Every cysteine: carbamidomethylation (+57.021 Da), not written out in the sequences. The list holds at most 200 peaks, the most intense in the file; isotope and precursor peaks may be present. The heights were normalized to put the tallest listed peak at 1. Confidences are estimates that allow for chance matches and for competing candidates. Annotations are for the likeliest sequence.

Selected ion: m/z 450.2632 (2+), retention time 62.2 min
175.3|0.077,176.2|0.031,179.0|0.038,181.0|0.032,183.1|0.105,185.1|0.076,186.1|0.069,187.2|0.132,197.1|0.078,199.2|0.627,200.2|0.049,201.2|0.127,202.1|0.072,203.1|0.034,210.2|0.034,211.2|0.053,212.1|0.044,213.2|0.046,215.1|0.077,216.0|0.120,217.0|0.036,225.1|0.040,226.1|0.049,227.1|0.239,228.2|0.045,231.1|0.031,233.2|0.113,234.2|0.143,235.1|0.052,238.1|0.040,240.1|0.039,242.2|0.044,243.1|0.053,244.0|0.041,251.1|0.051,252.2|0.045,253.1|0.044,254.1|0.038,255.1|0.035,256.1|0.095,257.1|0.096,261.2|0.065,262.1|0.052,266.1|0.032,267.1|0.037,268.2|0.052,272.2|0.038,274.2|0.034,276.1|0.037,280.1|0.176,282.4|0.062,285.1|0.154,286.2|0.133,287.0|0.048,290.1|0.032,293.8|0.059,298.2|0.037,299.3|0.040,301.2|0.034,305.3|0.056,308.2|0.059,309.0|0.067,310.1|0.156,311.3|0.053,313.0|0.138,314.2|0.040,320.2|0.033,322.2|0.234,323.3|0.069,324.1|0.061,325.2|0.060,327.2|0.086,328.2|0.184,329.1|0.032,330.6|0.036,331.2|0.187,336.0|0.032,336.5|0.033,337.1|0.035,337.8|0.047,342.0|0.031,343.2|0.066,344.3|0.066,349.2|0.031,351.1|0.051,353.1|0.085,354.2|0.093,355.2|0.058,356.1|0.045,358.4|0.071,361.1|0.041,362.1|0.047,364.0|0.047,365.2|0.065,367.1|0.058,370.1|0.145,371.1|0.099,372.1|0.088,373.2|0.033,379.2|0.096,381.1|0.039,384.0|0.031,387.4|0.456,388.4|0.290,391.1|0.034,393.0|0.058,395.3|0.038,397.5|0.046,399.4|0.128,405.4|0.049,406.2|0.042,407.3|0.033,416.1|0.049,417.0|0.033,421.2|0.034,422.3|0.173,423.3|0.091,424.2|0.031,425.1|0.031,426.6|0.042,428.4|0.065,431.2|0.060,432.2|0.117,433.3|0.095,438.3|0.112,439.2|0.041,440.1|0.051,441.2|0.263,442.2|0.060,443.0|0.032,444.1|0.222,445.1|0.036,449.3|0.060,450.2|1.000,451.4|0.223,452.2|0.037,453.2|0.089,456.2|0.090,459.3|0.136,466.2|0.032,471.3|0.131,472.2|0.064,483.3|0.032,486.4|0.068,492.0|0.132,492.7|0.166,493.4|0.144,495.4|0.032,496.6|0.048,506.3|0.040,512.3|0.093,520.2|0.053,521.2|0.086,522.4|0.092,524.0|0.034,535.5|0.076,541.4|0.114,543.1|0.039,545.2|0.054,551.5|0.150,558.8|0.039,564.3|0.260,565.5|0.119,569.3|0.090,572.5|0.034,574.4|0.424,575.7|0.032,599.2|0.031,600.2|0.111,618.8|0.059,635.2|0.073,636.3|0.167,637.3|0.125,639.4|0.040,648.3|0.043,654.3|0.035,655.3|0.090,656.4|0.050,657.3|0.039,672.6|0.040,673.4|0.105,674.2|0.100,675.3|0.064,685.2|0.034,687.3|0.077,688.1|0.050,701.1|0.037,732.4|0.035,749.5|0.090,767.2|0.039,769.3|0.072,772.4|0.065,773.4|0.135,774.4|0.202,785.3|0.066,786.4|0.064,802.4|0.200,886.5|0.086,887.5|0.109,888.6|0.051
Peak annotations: {"234.2": "y2 +TN", "331.2": "y3 +P", "459.3": "y5 +AG", "673.4": "y7 +TL", "786.4": "y8 +I", "227.1": "b2 +II", "328.2": "b3 +T", "512.3": "b5 +LA", "569.3": "b6 +G", "749.5": "b8-H2O", "199.2": "a2", "441.2": "precursor-H2O++"}
Call: IITLAGPTN (0.99)
Molecular formula: C40H70N10O13; Calculated mass: 898.5124 Da; Precursor mass error: -0.6 ppm; Matched intensity: 13%; Bonds covered: 7 of 8; Protein: Poly(rC)-binding protein 2 (Pcbp2, Q61990); Protein's organism: Mus musculus

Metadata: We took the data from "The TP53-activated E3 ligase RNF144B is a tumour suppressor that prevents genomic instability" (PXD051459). The material is from Mus musculus. Recorded for this sample: material: oncogene-expressing (E1A, HRas G12V) mouse embryonic fibroblasts; genotype: control shRNA (Renilla); medium: DMEM with 10% FBS. The sample was digested using trypsin. Spectra from Orbitrap Eclipse, fragmentation method HCD. Fragments were measured at unit resolution, so match them within 0.5 m/z.